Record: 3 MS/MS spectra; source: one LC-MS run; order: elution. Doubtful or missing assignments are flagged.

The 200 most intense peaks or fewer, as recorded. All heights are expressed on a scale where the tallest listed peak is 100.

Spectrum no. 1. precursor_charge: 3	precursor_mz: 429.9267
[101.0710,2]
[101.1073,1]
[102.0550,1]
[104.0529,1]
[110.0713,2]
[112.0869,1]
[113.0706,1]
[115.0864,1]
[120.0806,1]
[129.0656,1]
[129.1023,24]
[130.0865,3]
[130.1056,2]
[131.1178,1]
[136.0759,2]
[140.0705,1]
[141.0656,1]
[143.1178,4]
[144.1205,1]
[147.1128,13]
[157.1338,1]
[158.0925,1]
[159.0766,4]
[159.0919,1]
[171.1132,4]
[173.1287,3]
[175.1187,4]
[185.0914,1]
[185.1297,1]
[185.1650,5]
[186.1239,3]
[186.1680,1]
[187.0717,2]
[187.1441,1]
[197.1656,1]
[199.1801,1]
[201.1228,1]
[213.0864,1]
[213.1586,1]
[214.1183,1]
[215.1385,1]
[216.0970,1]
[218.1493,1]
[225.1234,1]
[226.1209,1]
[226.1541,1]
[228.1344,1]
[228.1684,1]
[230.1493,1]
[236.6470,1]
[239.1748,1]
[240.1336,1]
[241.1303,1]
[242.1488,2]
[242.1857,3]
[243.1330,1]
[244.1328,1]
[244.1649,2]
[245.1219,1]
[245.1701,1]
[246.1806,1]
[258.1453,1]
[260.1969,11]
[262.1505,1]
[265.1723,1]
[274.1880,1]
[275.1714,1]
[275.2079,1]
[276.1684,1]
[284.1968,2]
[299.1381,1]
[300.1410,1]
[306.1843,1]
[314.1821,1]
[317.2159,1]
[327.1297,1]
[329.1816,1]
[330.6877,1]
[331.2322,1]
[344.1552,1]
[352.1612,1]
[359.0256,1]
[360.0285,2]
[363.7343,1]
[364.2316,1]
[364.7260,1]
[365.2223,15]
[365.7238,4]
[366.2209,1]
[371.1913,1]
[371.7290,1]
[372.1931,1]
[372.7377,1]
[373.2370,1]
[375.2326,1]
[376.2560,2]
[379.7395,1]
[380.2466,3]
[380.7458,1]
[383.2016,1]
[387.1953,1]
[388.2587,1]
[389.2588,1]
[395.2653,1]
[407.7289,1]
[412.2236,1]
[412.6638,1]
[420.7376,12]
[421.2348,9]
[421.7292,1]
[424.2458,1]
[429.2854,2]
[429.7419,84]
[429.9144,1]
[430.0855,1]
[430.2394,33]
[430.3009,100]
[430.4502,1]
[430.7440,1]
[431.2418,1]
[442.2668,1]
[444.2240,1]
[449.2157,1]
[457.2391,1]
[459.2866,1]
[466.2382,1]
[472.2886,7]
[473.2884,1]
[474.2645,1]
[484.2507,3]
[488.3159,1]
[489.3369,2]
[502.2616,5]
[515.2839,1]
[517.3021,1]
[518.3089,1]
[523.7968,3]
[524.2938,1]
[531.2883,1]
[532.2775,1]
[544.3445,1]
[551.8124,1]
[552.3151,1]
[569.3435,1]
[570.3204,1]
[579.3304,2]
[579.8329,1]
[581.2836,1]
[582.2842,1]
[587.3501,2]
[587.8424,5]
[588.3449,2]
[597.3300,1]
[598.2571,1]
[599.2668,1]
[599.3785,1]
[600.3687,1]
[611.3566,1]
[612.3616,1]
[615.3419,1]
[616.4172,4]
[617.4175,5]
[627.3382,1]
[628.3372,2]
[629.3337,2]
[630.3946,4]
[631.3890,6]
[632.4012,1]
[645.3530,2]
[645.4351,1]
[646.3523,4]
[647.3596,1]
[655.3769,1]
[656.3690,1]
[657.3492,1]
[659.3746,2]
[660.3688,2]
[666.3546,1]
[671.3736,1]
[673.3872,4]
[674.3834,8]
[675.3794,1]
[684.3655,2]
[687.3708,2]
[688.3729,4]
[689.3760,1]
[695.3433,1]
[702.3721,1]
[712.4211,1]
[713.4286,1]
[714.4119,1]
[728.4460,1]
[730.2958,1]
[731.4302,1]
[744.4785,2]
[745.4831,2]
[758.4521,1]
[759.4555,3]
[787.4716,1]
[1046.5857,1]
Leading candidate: IKDSLNQLTKK
Confidence: 90%
Theoretical neutral mass: 1286.7558 Da
Mass error: +1.9 ppm
Bonds covered: 8 of 10
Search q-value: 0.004
Protein match: NADP-dependent oxidoreductase domain protein (Celly_1137, F0RFL7)
Peak identities:
147.1128	y1 +K
275.2079	y2 +K
376.2560	y3 +T
489.3369	y4 +L
366.2209	y6 2+ +NQ
1046.5857	y9 +DSL
523.7968	y9 2+
587.8424	y10 2+ +K
242.1857	b2 +IK
671.3736	b6
129.1023	y1-H2O
130.0865	y1-NH3
600.3687	y5-NH3
714.4119	y6-NH3
515.2839	y9-NH3 2+
579.3304	y10-NH3 2+
424.2458	precursor-NH3 3+
101.0710	imm Q
101.1073	imm K
130.1056	y1-H2O iso1
524.2938	y9 2+ iso1
579.8329	y10-NH3 2+ iso1
588.3449	y10 2+ iso1

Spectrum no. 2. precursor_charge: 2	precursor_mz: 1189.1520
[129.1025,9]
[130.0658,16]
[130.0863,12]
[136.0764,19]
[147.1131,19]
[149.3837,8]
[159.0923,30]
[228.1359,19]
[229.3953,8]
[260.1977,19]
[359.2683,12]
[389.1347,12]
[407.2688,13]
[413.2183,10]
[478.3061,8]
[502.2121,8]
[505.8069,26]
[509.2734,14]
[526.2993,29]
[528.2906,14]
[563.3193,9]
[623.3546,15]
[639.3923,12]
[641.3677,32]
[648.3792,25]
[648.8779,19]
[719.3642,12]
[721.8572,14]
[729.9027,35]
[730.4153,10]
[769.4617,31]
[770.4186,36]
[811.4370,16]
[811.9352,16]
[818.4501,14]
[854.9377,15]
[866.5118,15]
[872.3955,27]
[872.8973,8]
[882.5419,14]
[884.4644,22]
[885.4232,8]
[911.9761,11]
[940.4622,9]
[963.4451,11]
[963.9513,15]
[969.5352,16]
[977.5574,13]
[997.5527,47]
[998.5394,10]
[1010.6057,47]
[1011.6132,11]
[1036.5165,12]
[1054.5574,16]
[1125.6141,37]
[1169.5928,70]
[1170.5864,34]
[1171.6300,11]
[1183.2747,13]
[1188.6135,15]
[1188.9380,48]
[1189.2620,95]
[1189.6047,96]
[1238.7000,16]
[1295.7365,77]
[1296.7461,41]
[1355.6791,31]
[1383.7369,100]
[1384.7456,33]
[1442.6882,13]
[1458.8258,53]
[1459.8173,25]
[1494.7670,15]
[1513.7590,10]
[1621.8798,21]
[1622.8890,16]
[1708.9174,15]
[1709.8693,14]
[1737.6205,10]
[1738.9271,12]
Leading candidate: INLGQINLQPDENLLDEVIVK
Confidence: 90%
Theoretical neutral mass: 2376.2900 Da
Mass error: -0.2 ppm
Bonds covered: 7 of 20
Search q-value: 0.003
Protein match: Outer membrane protein beta-barrel domain-containing protein (Celly_0699, F0RBR7)
Peak identities:
147.1131	y1 +K
359.2683	y3 +IV
1383.7369	y12
1738.9271	y15 +NLQ
228.1359	b2 +IN
526.2993	b5 +LGQ
639.3923	b6 +I
866.5118	b8 +NL
129.1025	y1-H2O
130.0863	y1-NH3
1494.7670	y13-NH3
509.2734	b5-NH3
1384.7456	y12 iso1
Probable second peptide in the scan: GSLNRIENLGDWSADDLSYYGLDGAIKYAFLK, 3+, precursor 1188.93. Ions: y2 260.1977, y3 407.2688, y4 478.3061, b5 528.2906, y5 641.3677, y6 769.4617, b7 770.4186, y7 882.5419, b8 884.4644, y9 1010.6057, b11 1169.5928, y12 1295.7365, b12 1355.6791

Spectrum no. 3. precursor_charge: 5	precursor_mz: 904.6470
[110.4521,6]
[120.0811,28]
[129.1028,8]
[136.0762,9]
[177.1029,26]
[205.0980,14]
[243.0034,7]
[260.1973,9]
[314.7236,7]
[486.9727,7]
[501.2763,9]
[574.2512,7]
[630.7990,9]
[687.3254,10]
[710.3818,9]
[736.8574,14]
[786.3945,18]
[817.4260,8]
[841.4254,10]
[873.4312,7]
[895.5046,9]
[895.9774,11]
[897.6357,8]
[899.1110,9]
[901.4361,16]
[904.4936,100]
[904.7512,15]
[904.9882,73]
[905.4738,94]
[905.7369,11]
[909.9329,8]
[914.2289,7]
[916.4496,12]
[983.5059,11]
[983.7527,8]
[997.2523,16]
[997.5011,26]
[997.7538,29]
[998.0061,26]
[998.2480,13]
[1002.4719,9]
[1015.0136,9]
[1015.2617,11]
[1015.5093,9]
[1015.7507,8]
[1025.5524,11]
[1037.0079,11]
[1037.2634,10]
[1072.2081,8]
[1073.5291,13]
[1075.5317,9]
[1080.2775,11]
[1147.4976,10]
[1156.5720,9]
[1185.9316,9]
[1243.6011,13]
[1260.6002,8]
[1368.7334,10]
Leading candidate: unknown

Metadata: The study covers Cellulophaga lytica and Pseudosulfitobacter pseudonitzschiae. Sample details: material: cells from agar colonies; medium: RMAR agar (1.2% agar). The protease here was trypsin. MS/MS on Orbitrap Exploris 480, fragmentation by HCD.